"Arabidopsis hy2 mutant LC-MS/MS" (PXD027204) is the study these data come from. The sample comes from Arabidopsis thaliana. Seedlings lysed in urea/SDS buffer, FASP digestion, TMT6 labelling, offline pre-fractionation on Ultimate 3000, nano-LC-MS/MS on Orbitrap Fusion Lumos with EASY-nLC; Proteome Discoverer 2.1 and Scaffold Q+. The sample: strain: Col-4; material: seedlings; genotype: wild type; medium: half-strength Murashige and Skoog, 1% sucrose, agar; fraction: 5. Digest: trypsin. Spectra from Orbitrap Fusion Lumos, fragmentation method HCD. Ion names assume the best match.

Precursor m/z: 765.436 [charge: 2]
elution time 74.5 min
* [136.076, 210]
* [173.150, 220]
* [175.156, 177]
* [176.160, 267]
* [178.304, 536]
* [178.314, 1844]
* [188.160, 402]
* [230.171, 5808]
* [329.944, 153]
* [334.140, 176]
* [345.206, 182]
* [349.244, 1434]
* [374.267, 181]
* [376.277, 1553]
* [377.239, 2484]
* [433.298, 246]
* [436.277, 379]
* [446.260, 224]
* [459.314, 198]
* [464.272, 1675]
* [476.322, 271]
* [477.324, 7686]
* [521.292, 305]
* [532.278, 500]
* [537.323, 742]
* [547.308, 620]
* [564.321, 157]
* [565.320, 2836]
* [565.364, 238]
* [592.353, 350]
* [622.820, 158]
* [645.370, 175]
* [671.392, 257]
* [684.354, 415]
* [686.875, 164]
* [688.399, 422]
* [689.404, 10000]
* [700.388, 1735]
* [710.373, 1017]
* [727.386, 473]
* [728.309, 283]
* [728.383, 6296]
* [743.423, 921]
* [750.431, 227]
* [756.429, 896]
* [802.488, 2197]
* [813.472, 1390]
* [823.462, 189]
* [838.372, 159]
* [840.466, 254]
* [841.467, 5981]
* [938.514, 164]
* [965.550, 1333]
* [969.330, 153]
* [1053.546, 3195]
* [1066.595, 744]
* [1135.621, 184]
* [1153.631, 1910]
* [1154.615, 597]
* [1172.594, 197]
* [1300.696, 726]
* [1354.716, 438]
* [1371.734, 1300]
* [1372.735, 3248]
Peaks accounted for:
  376.277 y1
  477.324 y2
  592.353 y3
  689.404 y4
  345.206 y4^2
  802.488 y5
  965.550 y6
  1066.595 y7
  1153.631 y8
  377.239 b1
  464.272 b2
  565.320 b3
  728.383 b4
  841.467 b5
  938.514 b6
  1053.546 b7
  459.314 y2-H2O
  671.392 y4-H2O
  1135.621 y8-H2O
  446.260 b2-H2O
  547.308 b3-H2O
  710.373 b4-H2O
  823.462 b5-H2O
  349.244 a1
  436.277 a2
  537.323 a3
  700.388 a4
  813.472 a5
  756.429 precursor-H2O^2
  136.076 immonium Y
  230.171 whole tag
Peptide call: (+229.16)-FSTYLPDTK(+229.16)
Conf.: confident, 99%
Modified residues: a TMT 6/10/11-plex tag on the N-terminus and a TMT 6/10/11-plex tag on K9
Intensity explained: 80%
Bond coverage: 8 of 8
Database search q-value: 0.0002
Precursor neutral mass: 1528.857 Da